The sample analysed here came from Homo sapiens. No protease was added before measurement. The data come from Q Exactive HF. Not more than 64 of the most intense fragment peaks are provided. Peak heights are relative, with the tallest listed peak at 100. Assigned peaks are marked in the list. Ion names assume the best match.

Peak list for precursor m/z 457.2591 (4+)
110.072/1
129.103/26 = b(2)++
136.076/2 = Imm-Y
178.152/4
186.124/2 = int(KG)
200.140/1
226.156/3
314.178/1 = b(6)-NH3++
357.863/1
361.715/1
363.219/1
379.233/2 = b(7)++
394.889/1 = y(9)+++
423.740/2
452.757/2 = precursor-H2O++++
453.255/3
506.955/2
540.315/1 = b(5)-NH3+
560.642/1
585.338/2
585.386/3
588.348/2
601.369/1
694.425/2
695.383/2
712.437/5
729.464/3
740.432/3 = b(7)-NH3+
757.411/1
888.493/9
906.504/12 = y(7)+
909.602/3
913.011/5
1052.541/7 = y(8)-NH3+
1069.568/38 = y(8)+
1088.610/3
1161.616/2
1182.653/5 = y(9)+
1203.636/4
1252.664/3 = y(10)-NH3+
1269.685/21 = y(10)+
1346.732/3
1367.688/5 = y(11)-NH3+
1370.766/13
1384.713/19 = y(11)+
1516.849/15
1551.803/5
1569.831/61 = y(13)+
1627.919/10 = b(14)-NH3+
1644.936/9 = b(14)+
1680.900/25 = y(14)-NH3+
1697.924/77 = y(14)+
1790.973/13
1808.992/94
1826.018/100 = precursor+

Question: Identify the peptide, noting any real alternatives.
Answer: KKGKDSLYAQGRRRY
Probability correct: 99%

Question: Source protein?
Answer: Ribosomal protein eL42-like (RPL36AL, Q969Q0), residues 27 to 41.

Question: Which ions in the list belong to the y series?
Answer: y7, y8, y9, y10, y11, y13 and y14.